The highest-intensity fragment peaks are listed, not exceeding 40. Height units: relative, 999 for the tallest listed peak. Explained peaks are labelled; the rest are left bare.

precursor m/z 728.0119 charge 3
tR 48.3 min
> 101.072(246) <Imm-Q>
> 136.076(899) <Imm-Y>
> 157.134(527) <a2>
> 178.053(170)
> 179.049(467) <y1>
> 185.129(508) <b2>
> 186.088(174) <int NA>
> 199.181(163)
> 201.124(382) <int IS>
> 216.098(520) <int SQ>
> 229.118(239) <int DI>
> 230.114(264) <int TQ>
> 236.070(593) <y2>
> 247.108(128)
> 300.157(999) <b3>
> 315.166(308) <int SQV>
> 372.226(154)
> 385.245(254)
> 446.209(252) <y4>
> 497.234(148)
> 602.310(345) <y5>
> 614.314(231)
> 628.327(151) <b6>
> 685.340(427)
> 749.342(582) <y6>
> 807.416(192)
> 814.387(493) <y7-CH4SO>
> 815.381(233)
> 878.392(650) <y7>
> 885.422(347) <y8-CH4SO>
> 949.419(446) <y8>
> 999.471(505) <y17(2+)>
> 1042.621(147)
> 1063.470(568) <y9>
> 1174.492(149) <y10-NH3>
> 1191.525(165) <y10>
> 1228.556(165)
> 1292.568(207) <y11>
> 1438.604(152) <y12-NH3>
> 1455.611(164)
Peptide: IADISQVYTQNAEM(ox)RPLGC(cam) (confidence 99%)
Molecular formula: C91H148N26O32S2
Error: -2.5 ppm
Bond coverage: 13 of 18
Organism: Homo sapiens
Observed mass: 2181.014 Da
Order not shown by the fragments: I1-A2, I4-Q6, V7-Y8, P16-L17

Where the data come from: Enzyme: trypsin. Fragmentation: HCD; instrument: Q Exactive.